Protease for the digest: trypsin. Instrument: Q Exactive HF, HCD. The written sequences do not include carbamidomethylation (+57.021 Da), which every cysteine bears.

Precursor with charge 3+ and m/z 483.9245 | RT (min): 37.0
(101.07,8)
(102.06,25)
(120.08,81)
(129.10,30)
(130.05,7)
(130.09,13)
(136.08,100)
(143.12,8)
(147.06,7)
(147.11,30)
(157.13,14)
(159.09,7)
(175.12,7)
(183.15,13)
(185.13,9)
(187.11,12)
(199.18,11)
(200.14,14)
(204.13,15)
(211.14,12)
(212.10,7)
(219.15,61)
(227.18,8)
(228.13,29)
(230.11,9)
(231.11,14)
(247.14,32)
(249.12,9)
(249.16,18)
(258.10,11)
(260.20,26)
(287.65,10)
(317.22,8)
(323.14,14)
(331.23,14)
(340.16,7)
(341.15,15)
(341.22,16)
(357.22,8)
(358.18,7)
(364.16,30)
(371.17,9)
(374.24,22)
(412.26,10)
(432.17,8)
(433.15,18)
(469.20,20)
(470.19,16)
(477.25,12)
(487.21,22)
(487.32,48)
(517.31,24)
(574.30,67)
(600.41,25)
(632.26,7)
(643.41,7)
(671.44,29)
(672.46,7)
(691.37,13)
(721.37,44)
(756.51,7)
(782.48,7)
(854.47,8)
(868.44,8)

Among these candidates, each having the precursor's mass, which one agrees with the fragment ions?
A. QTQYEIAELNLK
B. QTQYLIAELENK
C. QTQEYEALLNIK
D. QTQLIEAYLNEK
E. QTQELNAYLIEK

C fits best. In terms of matched b and y ions, the counts are 6 for A, 3 for B, 9 for C, 3 for D and 4 for E.

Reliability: 99%
Peak identities:
101.07,a1
102.06,imm. E
129.10,y1-H2O
130.09,y1-NH3
136.08,imm. Y
147.11,y1
212.10,b2-H2O
230.11,b2
260.20,y2
340.16,b3-H2O
341.15,b3-NH3
341.22,internal-LLN
357.22,y3-NH3
358.18,b3
374.24,y3
412.26,internal-ALLN
469.20,b4-H2O
470.19,b4-NH3
487.21,b4
487.32,y4
600.41,y5
632.26,b5-H2O
671.44,y6
782.48,y7-H2O
Probable second peptide in the scan: VFFPLCGK, charge 2, m/z 484.26; its peaks: y2 204.13, b2 247.14, y3 364.16, y4 477.25, y5 574.30, y6 721.37, y7 868.44